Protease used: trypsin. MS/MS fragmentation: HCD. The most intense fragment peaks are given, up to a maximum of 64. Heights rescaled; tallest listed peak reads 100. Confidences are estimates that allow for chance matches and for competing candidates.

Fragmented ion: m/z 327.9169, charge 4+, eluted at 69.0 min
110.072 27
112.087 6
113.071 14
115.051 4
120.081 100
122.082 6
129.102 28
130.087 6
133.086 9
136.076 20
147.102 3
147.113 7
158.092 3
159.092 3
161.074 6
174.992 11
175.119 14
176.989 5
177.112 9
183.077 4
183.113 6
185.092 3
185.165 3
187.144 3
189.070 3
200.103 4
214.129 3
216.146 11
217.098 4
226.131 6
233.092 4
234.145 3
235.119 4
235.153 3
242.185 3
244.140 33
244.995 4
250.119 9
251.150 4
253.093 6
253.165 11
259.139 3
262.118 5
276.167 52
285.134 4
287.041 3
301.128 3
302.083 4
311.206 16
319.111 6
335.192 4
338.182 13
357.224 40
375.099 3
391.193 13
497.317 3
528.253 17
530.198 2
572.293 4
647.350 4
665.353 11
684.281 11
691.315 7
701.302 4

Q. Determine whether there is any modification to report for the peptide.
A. No modification to report.

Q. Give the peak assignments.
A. y(1) +R (175.119), y(2) +T (276.167), y(3) +D (391.193), y(4) +H (528.253), y(5) +Y (691.315), b(2) +RS (244.140), b(3) +L (357.224), y(1)-17 (158.092), y(2)-17 (259.139), b(2)-18 (226.131), a(2) (216.146), int HD (253.093), int FN (262.118), int YH (301.128), int NYHD (530.198), immonium H (110.072), immonium R-17 (112.087), immonium F (120.081), immonium Y (136.076)

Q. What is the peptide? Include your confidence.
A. RSLFNYHDTR
Estimated probability: 99%

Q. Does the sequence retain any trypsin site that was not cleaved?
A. 1 found, after R1.